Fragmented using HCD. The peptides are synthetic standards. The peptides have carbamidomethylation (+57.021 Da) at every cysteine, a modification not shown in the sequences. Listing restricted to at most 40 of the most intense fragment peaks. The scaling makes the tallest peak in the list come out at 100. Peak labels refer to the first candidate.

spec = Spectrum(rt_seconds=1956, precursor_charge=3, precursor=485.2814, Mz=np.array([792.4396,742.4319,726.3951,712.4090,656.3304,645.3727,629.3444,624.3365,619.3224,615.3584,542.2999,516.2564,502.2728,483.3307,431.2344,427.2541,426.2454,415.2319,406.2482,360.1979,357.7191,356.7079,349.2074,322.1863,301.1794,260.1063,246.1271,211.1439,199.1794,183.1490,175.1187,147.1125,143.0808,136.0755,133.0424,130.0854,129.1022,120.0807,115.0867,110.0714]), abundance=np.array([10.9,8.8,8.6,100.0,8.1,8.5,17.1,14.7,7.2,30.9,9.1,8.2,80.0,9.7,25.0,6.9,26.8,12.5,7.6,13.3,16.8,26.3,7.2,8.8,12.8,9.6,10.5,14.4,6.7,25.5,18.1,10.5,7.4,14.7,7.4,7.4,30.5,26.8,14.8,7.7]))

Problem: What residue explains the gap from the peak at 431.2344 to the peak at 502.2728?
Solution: The gap equals 71.0384 and corresponds to alanine (A), which has a residue mass of 71.0371.

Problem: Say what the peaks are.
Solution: {"115.0867": "int. AA-CO", "143.0808": "int. AA", "175.1187": "y1", "183.1490": "int. LP-CO", "211.1439": "int. LP", "260.1063": "b2", "356.7079": "y7^2", "360.1979": "y3", "431.2344": "y4", "483.3307": "int. KQLL", "502.2728": "y5", "516.2564": "b4", "615.3584": "y6", "629.3444": "b5", "712.4090": "y7", "742.4319": "b6"}

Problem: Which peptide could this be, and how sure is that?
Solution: MQKQLLPLAAGQR
Probability: 99%

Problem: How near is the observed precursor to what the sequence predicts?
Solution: The computed m/z is 485.2818; the error is therefore -0.8 ppm.

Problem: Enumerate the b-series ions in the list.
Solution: b2, b4, b5 and b6.

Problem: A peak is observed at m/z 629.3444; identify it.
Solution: The ion b5 accounts for m/z 629.3444: the first 5 residues (MQKQL), charge 1+.

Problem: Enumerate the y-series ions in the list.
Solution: y1, y3, y4, y5, y6 and y7.